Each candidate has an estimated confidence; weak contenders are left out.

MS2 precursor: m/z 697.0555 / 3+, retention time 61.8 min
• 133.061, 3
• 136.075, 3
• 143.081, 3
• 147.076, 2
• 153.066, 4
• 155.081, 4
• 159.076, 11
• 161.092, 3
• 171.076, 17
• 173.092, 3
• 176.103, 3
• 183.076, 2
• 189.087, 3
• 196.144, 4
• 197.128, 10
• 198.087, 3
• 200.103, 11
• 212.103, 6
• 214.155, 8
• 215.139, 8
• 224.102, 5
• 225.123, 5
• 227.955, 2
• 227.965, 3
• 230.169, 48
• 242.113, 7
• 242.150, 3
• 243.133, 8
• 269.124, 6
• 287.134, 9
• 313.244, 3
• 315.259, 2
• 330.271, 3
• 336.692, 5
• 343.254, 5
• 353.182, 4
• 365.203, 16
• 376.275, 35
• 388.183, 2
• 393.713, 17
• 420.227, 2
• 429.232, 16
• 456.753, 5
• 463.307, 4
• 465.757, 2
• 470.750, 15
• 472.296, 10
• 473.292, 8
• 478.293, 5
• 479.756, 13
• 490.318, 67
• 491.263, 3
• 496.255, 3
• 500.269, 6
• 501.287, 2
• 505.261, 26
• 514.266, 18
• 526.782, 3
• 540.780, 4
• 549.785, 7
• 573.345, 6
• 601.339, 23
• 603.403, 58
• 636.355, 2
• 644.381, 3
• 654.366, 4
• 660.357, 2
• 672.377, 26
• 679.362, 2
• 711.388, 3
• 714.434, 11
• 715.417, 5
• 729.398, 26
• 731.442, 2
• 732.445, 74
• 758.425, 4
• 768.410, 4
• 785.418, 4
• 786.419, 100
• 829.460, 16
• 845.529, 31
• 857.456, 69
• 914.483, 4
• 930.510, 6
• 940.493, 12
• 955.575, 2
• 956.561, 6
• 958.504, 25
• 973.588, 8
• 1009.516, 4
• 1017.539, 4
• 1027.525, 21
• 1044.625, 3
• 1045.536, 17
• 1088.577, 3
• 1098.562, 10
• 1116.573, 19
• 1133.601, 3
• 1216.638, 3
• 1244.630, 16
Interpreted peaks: y1 = 376.275; y2 = 490.318; y3 = 603.403; y4 = 732.445; y5 = 845.529; y6 = 973.588; y7 = 1044.625; b1 = 343.254; b2 = 472.296; b3 = 601.339; b4 = 672.377; b5 = 729.398; b6 = 786.419; b7 = 857.456; b8 = 958.504; b9 = 1045.536; b10 = 1116.573; b11 = 1244.630; y2-NH3 = 473.292; y4-H2O = 714.434; y4-NH3 = 715.417; y6-H2O = 955.575; y6-NH3 = 956.561; y6-H2O++ = 478.293; b4-H2O = 654.366; b5-H2O = 711.388; b6-H2O = 768.410; b8-H2O = 940.493; b9-H2O = 1027.525; b10-H2O = 1098.562; a1 = 315.259; a3 = 573.345; a4 = 644.381; a6 = 758.425; a7 = 829.460; a8 = 930.510; a9 = 1017.539; a10 = 1088.577; a11 = 1216.638; int. AT-H2O = 155.081; int. SA = 159.076; int. TS-CO = 161.092; int. TS-H2O = 171.076; int. AT = 173.092; int. TS = 189.087; int. AQ = 200.103; int. QI-CO = 214.155; int. IE-CO = 215.139; int. IE-H2O = 225.123; int. QI = 242.150; int. IE = 243.133; int. SAQ-H2O = 269.124; int. SAQ = 287.134; int. TSAQ = 388.183; whole tag = 230.169
Candidate sequences:
* [TMT6plex]-LEEAGGATSAQIELNK[TMT6plex] (99%)
Monoisotopic mass: 2088.1468 Da | Matched intensity: 77% | Residues whose order the peaks leave open: none

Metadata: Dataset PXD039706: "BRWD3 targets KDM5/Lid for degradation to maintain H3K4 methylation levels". Species of origin: Drosophila melanogaster. Recorded for this sample: material: embryos; time: 18-24 h after egg laying; extract: anti-HA immunoprecipitation; mixed conditions: BRWD3-HA IP and Oregon-R control IP, 3 replicates each. For digestion, trypsin was used. Spectra were acquired by HCD fragmentation; the instrument was Orbitrap Fusion.